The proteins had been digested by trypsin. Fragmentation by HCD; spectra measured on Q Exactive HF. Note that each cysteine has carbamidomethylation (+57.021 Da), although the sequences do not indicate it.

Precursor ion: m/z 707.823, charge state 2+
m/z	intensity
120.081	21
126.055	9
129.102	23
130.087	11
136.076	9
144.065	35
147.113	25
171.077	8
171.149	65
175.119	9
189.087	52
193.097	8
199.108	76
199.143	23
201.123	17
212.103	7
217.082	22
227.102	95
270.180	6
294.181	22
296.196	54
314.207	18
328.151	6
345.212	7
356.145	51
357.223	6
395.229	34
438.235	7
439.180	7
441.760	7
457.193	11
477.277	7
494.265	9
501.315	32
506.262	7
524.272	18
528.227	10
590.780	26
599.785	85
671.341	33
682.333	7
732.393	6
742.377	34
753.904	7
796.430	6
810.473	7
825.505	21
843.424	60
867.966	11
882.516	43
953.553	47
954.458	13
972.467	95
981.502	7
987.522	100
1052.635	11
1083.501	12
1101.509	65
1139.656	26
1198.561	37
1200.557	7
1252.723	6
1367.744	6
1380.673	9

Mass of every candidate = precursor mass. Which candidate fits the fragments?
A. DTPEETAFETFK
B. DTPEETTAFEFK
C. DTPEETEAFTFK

DTPEETAFETFK (A).

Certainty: 0.99
Interpreted peaks: imm(F) at 120.08 | y1-H2O at 129.10 | y1-NH3 at 130.09 | y1 at 147.11 | a2 at 189.09 | TP internal at 199.11 | b2 at 217.08 | PE internal at 227.10 | y2 at 294.18 | TPE internal at 328.15 | PEE internal at 356.15 | y3 at 395.23 | TPEE internal at 457.19 | y4-H2O at 506.26 | y4 at 524.27 | PEETA internal at 528.23 | y10-H2O++ at 590.78 | y10++ at 599.79 | y5 at 671.34 | y6 at 742.38 | y7 at 843.42 | y8-H2O at 954.46 | y8 at 972.47 | y9-H2O at 1083.50 | y9 at 1101.51 | y10 at 1198.56